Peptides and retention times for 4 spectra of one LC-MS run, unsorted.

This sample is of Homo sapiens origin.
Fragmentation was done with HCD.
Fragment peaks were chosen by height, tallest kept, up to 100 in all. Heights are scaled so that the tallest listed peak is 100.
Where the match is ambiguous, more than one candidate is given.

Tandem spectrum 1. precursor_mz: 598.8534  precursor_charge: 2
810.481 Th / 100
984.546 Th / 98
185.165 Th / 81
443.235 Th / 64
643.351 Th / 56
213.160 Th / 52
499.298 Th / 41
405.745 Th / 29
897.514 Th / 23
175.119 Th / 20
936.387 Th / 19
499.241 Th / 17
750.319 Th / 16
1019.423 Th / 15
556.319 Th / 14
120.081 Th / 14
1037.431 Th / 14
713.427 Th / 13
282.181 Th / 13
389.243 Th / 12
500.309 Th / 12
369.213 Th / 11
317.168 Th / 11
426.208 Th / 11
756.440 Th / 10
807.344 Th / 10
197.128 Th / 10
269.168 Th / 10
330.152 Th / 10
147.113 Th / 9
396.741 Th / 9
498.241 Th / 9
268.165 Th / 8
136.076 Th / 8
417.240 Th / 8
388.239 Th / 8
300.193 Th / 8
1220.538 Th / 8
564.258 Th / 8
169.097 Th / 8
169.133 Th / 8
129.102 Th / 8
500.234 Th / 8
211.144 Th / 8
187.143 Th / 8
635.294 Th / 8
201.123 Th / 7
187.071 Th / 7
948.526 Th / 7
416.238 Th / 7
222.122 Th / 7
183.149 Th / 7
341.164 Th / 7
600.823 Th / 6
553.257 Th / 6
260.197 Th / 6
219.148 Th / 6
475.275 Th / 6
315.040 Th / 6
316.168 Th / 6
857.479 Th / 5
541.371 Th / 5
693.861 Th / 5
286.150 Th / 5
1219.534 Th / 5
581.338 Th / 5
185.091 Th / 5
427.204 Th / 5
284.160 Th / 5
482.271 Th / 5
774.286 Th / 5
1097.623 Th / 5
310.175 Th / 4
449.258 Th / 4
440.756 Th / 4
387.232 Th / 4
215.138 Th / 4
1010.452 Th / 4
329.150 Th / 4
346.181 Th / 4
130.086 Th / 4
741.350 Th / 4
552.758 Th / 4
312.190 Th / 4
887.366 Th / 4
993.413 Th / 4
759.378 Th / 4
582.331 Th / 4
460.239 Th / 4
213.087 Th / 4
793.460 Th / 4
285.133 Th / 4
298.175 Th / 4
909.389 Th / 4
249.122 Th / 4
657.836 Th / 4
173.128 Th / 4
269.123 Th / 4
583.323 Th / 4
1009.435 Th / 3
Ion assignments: [(175.119, "y1"), (499.298, "y4"), (713.427, "y6"), (810.481, "y7"), (405.745, "y7^2+"), (897.514, "y8"), (449.258, "y8^2+"), (984.546, "y9"), (1097.623, "y10"), (213.160, "b2"), (300.193, "b3"), (482.271, "y4-17"), (582.331, "y5-18"), (583.323, "y5-17"), (793.460, "y7-17"), (396.741, "y7-18^2+"), (282.181, "b3-18"), (369.213, "b4-18"), (185.165, "a2"), (173.128, "int. LS-28"), (183.149, "int. PL-28"), (185.091, "int. SP"), (187.143, "int. LT-28"), (197.128, "int. LT-18"), (201.123, "int. LS"), (211.144, "int. PL"), (215.138, "int. LT"), (298.175, "int. SPL"), (312.190, "int. PLT")]
Call: VLSSPLTPLNR
Confidence: secure
Also possible: n/a
tR = 42.6 min

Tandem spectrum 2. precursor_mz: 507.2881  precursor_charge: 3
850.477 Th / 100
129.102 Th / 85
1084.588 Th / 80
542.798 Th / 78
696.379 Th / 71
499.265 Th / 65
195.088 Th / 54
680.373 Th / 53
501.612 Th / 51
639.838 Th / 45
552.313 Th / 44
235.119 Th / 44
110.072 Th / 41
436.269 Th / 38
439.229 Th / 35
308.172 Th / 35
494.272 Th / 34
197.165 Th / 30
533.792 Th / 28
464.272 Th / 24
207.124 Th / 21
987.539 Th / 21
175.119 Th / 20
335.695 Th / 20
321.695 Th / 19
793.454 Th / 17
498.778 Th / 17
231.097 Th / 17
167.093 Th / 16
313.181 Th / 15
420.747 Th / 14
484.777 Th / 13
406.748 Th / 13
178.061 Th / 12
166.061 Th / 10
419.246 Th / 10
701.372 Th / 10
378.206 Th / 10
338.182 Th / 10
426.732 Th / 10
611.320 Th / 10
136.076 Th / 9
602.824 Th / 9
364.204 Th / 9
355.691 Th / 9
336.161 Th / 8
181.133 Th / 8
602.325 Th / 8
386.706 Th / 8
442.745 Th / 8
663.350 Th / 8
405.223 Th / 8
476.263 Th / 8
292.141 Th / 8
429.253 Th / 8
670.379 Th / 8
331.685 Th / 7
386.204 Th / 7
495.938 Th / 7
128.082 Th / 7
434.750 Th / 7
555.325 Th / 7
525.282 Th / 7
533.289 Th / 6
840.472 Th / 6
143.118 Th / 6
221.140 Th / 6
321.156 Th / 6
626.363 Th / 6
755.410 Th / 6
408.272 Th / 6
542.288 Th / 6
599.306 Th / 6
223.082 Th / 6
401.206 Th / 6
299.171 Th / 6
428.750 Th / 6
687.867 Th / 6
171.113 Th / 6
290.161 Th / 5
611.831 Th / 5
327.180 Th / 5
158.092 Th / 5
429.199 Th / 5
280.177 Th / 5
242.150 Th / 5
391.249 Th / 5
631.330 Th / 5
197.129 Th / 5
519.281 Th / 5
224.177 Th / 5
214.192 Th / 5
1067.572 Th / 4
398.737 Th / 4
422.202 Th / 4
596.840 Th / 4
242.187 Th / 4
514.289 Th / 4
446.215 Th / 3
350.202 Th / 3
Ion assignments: [(175.119, "y1"), (338.182, "y2"), (439.229, "y3"), (552.313, "y4"), (680.373, "y5"), (793.454, "y6"), (850.477, "y7"), (987.539, "y8"), (494.272, "y8^2+"), (1084.588, "y9"), (542.798, "y9^2+"), (639.838, "y11^2+"), (696.379, "y12^2+"), (242.187, "b2"), (436.269, "b4"), (670.379, "b6"), (335.695, "b6^2+"), (364.204, "b7^2+"), (420.747, "b8^2+"), (484.777, "b9^2+"), (158.092, "y1-17"), (321.156, "y2-17"), (422.202, "y3-17"), (663.350, "y5-17"), (331.685, "y5-18^2+"), (1067.572, "y9-17"), (533.792, "y9-18^2+"), (602.325, "y10-18^2+"), (631.330, "y11-17^2+"), (687.867, "y12-17^2+"), (224.177, "b2-18"), (327.180, "b6-17^2+"), (355.691, "b7-17^2+"), (476.263, "b9-17^2+"), (214.192, "a2"), (408.272, "a4"), (501.612, "prec-17^3+"), (143.118, "int. IG-28"), (167.093, "int. GH-28"), (171.113, "int. IG"), (195.088, "int. GH"), (207.124, "int. HP-28"), (235.119, "int. HP"), (242.150, "int. LQ"), (292.141, "int. GHP"), (299.171, "int. GLQ"), (308.172, "int. IGH"), (405.223, "int. IGHP"), (429.199, "int. GHPH"), (110.072, "immonium H"), (136.076, "immonium Y"), (602.824, "y10-18^2+ iso1")]
Call: KIGHPHGLQITYR
Confidence: secure
Also possible: n/a
tR = 32.4 min

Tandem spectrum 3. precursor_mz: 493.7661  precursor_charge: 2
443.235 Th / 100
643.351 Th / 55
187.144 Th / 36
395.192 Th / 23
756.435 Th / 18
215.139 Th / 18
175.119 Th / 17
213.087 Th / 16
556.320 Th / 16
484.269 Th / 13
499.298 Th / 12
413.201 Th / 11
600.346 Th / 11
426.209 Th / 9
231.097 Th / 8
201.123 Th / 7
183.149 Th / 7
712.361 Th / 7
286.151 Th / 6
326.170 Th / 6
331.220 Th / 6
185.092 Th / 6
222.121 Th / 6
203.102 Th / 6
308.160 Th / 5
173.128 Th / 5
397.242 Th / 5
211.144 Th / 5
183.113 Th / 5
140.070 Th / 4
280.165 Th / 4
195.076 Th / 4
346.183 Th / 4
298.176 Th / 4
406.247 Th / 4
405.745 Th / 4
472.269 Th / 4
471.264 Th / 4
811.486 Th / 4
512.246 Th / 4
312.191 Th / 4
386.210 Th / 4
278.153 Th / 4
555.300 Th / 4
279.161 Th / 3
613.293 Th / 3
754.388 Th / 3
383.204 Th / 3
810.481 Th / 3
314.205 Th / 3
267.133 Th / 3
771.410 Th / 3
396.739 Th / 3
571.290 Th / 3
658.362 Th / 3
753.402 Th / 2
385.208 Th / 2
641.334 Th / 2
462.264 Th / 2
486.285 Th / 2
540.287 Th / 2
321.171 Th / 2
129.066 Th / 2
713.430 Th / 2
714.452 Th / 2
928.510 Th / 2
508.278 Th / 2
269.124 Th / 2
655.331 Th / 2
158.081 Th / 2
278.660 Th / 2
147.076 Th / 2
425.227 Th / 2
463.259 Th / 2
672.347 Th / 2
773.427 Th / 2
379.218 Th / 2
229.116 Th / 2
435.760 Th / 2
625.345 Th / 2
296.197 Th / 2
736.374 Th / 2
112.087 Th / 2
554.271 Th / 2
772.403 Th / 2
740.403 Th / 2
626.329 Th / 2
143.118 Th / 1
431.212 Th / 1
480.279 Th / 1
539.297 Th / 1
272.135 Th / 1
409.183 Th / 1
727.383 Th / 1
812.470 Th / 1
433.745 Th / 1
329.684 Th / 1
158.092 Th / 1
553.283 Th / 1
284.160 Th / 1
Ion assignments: [(175.119, "y1"), (346.183, "y3"), (443.235, "y4"), (222.121, "y4^2+"), (556.320, "y5"), (278.660, "y5^2+"), (643.351, "y6"), (756.435, "y7"), (231.097, "b2"), (431.212, "b4"), (158.092, "y1-17"), (272.135, "y2-17"), (425.227, "y4-18"), (426.209, "y4-17"), (539.297, "y5-17"), (625.345, "y6-18"), (626.329, "y6-17"), (213.087, "b2-18"), (326.170, "b3-18"), (413.201, "b4-18"), (203.102, "a2"), (173.128, "int. IS-28"), (183.113, "int. IS-18"), (183.149, "int. LP-28"), (187.144, "int. TI-28"), (201.123, "int. IS"), (211.144, "int. LP"), (215.139, "int. TI"), (269.124, "int. PGN"), (280.165, "int. SLP-18"), (296.197, "int. ISL-18"), (298.176, "int. SLP"), (314.205, "int. ISL"), (112.087, "immonium R-17")]
Call: ETISLPGNR
Confidence: secure
Also possible: n/a
Likely interfering peptide: SSPLTPLNR (2+), giving b4 385.208, y4 499.298, y5 600.346, y6 713.430, y7 810.481
tR = 35.6 min

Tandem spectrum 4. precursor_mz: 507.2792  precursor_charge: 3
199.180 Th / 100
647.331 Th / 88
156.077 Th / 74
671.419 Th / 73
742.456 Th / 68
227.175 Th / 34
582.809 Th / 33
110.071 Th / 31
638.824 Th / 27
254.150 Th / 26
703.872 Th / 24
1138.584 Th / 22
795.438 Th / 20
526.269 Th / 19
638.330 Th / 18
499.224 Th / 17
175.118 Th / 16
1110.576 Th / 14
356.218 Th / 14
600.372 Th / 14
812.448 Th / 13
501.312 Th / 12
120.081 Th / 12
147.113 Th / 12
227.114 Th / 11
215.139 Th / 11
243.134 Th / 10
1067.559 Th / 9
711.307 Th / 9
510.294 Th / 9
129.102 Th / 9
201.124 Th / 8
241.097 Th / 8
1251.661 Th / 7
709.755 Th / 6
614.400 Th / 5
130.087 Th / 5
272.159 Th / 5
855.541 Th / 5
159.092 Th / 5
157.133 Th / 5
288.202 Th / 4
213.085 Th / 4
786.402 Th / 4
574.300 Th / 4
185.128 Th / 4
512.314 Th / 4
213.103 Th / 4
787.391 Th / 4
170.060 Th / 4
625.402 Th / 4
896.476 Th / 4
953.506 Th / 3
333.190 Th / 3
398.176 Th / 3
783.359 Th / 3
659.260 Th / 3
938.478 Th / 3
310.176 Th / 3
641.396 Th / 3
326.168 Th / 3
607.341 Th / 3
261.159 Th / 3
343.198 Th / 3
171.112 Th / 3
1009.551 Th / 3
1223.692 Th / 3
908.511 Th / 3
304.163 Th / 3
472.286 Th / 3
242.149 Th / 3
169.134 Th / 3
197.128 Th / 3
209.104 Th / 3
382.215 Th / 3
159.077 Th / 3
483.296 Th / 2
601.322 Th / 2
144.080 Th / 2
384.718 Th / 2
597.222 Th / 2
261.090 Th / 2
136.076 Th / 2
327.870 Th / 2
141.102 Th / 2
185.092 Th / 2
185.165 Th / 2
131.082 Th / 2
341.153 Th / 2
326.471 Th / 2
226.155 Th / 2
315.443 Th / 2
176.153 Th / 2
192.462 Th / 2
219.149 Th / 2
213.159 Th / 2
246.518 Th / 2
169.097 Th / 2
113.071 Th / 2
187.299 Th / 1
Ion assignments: [(156.077, "y1"), (227.114, "y2"), (341.153, "y3"), (398.176, "y4"), (499.224, "y5"), (711.307, "y7"), (526.269, "y10^2+"), (582.809, "y11^2+"), (647.331, "y12^2+"), (703.872, "y13^2+"), (227.175, "b2"), (356.218, "b3"), (209.104, "y2-18"), (597.222, "y6-17"), (574.300, "y11-17^2+"), (638.330, "y12-18^2+"), (638.824, "y12-17^2+"), (199.180, "a2"), (131.082, "int. TG-28"), (141.102, "int. AP-28"), (159.077, "int. TG"), (169.097, "int. AP"), (185.092, "int. PD-28"), (213.085, "int. PD"), (215.139, "int. LE-28"), (243.134, "int. LE"), (110.071, "immonium H")]
Call: LLELLRAPDTGNAH
Confidence: secure
Also possible: n/a
tR = 44.1 min